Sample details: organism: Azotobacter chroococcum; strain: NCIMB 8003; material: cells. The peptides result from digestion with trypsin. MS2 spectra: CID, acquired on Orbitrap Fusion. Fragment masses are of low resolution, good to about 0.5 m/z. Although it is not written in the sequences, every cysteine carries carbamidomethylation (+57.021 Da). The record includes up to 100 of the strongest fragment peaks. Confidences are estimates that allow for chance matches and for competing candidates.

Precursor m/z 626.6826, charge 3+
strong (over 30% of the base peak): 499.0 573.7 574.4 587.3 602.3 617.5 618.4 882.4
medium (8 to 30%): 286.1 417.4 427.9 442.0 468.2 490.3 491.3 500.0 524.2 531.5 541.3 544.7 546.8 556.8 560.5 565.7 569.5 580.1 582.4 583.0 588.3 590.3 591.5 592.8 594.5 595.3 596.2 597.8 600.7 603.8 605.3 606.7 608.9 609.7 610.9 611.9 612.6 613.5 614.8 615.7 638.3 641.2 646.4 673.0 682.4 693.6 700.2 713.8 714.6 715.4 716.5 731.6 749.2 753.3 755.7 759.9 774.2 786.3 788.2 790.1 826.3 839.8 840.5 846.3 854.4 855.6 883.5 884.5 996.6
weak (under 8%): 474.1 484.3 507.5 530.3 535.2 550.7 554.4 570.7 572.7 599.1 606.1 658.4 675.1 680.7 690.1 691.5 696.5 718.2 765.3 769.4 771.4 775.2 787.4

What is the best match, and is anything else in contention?
LAERDEPAPLAQGLLER, 0.99

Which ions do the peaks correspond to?
286.1 -> a3 or y2-H2O, 499.0 -> y9(2+), 530.3 -> y4, 546.8 -> b10(2+), 582.4 -> b11(2+), 587.3 -> y5, 588.3 -> y5 isotope, 646.4 -> b12(2+), 675.1 -> b13(2+), 715.4 -> y6, 716.5 -> y6 isotope, 731.6 -> b14(2+), 769.4 -> y7-NH3, 786.3 -> y7, 787.4 -> y7 isotope, 788.2 -> b15(2+), 882.4 -> b8, 883.5 -> b8 isotope, 996.6 -> y9

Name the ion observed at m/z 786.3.
The peak at m/z 786.3 is assigned to y7, which represents the last 7 residues (AQGLLER), charge 1+.

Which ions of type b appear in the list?
b8, b10, b11, b12, b13, b14 and b15.